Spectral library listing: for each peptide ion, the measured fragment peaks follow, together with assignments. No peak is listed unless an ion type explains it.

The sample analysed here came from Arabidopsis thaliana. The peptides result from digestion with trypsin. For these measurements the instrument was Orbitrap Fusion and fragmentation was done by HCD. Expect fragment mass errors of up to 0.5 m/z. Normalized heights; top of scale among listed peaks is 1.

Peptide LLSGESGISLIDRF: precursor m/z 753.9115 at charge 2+
```text
pico 227.18 intens. 0.380 = b2
pico 314.18 intens. 0.099 = b3
pico 322.19 intens. 0.205 = y2
pico 437.23 intens. 0.191 = y3
pico 500.24 intens. 0.059 = b5
pico 550.40 intens. 0.202 = y4
pico 551.52 intens. 0.086 = y4 isotope
pico 626.32 intens. 0.056 = b7-H2O
pico 644.35 intens. 0.057 = b7
pico 663.38 intens. 0.139 = y5
pico 664.42 intens. 0.077 = y5 isotope
pico 750.48 intens. 0.640 = y6
pico 751.65 intens. 0.266 = y6 isotope
pico 863.48 intens. 0.151 = y7
pico 864.53 intens. 0.086 = y7 isotope
pico 920.48 intens. 0.456 = y8
pico 921.54 intens. 0.254 = y8 isotope
pico 1007.62 intens. 0.634 = y9
pico 1008.66 intens. 0.370 = y9 isotope
pico 1136.65 intens. 0.093 = y10
pico 1137.73 intens. 0.080 = y10 isotope
pico 1193.65 intens. 0.303 = y11
pico 1194.78 intens. 0.195 = y11 isotope
pico 1262.66 intens. 0.083 = y12-H2O
pico 1263.77 intens. 0.058 = y12-H2O isotope
pico 1280.70 intens. 1.000 = y12
pico 1281.68 intens. 0.495 = y12 isotope
```
Certainty: 99%

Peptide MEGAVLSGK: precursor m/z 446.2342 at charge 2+
```text
pico 204.10 intens. 0.194 = y2
pico 233.09 intens. 0.781 = a2
pico 261.07 intens. 0.401 = b2
pico 273.09 intens. 0.050 = y3-H2O
pico 291.11 intens. 0.724 = y3
pico 318.14 intens. 0.167 = b3
pico 404.27 intens. 0.572 = y4
pico 405.15 intens. 0.099 = y4 isotope
pico 485.32 intens. 0.106 = y5-H2O
pico 503.43 intens. 0.228 = y5
pico 574.28 intens. 0.076 = y6
pico 601.37 intens. 0.061 = b6
pico 631.38 intens. 1.000 = y7
pico 632.29 intens. 0.520 = y7 isotope
pico 742.39 intens. 0.163 = y8-H2O
pico 760.40 intens. 0.569 = y8
pico 761.38 intens. 0.260 = y8 isotope
```
Certainty: 99%